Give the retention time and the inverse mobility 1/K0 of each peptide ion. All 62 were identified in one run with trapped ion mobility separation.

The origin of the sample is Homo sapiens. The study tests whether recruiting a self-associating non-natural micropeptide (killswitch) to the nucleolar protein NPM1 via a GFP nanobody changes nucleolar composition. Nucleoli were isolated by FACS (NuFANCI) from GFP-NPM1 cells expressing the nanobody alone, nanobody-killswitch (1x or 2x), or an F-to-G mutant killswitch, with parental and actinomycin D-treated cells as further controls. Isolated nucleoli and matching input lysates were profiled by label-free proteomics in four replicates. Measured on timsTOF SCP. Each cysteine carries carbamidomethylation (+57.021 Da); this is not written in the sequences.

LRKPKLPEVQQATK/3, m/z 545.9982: 17.8 min, 1/K0 0.830
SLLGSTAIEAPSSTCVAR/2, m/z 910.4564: 36.6 min, 1/K0 1.105
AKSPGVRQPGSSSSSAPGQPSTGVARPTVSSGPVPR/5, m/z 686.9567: 20.6 min, 1/K0 0.915
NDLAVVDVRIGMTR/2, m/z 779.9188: 38.8 min, 1/K0 1.090
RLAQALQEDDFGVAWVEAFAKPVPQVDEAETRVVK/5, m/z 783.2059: 55.0 min, 1/K0 1.031
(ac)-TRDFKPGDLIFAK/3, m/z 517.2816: 41.1 min, 1/K0 0.797
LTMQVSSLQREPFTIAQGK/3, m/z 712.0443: 40.6 min, 1/K0 0.880
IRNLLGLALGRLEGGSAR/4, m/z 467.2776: 47.2 min, 1/K0 0.810
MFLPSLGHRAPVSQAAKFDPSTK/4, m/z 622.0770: 35.0 min, 1/K0 0.913
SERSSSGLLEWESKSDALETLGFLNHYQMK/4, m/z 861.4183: 51.2 min, 1/K0 1.050
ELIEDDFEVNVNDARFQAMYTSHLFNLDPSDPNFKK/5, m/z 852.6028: 55.4 min, 1/K0 1.016
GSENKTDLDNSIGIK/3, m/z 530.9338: 23.0 min, 1/K0 0.771
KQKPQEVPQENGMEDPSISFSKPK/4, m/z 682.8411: 25.6 min, 1/K0 0.934
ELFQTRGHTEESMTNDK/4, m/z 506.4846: 18.6 min, 1/K0 0.803
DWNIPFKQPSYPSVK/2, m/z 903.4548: 41.7 min, 1/K0 1.107
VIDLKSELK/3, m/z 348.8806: 27.2 min, 1/K0 0.684
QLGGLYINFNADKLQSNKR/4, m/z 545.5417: 38.1 min, 1/K0 0.835
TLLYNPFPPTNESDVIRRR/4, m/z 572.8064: 39.5 min, 1/K0 0.834
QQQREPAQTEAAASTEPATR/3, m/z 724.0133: 13.4 min, 1/K0 0.882
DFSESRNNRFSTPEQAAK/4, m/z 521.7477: 18.6 min, 1/K0 0.759
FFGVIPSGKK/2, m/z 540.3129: 30.0 min, 1/K0 0.873
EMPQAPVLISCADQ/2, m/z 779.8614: 41.3 min, 1/K0 1.016
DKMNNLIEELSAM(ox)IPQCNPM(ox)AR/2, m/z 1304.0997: 59.8 min, 1/K0 1.283
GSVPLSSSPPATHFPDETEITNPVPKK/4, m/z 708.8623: 36.0 min, 1/K0 0.940
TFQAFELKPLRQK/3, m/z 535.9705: 33.2 min, 1/K0 0.815
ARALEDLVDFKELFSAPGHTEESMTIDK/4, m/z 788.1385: 51.5 min, 1/K0 0.929
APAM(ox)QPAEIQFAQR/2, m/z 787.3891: 27.1 min, 1/K0 1.006
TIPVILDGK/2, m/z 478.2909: 35.0 min, 1/K0 0.782
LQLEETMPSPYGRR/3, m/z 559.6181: 31.5 min, 1/K0 0.791
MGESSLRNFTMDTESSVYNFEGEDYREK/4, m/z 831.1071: 42.0 min, 1/K0 0.959
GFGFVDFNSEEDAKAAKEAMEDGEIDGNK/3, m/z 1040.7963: 43.4 min, 1/K0 1.194
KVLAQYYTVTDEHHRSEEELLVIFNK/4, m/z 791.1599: 41.3 min, 1/K0 0.959
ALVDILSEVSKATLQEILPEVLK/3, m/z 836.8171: 64.8 min, 1/K0 1.067
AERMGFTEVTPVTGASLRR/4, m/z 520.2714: 31.6 min, 1/K0 0.823
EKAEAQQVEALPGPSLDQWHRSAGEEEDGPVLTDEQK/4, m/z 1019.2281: 36.6 min, 1/K0 1.117
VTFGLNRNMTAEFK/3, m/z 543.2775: 36.9 min, 1/K0 0.788
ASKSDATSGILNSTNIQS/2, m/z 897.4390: 28.6 min, 1/K0 1.083
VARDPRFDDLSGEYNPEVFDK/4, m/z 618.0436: 36.2 min, 1/K0 0.883
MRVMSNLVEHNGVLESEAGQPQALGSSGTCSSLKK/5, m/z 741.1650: 33.9 min, 1/K0 0.984
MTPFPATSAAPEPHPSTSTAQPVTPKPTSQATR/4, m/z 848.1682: 29.3 min, 1/K0 1.084
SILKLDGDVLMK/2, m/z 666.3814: 40.2 min, 1/K0 0.985
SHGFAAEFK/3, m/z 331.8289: 20.3 min, 1/K0 0.652
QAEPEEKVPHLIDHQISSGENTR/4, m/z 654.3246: 25.7 min, 1/K0 0.929
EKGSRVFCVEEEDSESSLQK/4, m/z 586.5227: 23.4 min, 1/K0 0.857
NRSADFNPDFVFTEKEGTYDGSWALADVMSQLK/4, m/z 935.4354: 58.9 min, 1/K0 1.126
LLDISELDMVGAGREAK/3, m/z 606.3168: 44.1 min, 1/K0 0.898
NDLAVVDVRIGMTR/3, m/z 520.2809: 38.8 min, 1/K0 0.817
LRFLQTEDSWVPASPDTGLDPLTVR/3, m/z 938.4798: 52.1 min, 1/K0 1.019
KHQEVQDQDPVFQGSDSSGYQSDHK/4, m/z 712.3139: 17.5 min, 1/K0 0.910
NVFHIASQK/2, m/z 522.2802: 19.9 min, 1/K0 0.829
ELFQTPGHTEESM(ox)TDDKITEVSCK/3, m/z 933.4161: 31.9 min, 1/K0 1.014
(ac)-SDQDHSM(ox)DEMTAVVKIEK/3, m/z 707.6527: 36.2 min, 1/K0 0.914
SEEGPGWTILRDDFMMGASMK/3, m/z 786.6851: 53.8 min, 1/K0 0.921
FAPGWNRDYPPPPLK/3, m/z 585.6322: 34.6 min, 1/K0 0.843
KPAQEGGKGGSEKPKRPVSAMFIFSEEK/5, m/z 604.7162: 28.2 min, 1/K0 0.886
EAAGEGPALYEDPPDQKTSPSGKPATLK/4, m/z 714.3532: 24.4 min, 1/K0 0.901
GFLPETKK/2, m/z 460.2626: 19.1 min, 1/K0 0.806
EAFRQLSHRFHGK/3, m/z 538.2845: 15.5 min, 1/K0 0.786
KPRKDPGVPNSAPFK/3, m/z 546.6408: 15.7 min, 1/K0 0.769
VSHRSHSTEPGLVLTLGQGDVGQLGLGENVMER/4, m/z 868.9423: 44.9 min, 1/K0 0.926
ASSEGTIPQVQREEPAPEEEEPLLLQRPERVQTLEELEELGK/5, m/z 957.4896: 47.1 min, 1/K0 1.036
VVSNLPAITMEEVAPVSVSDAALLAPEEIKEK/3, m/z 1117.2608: 57.7 min, 1/K0 1.136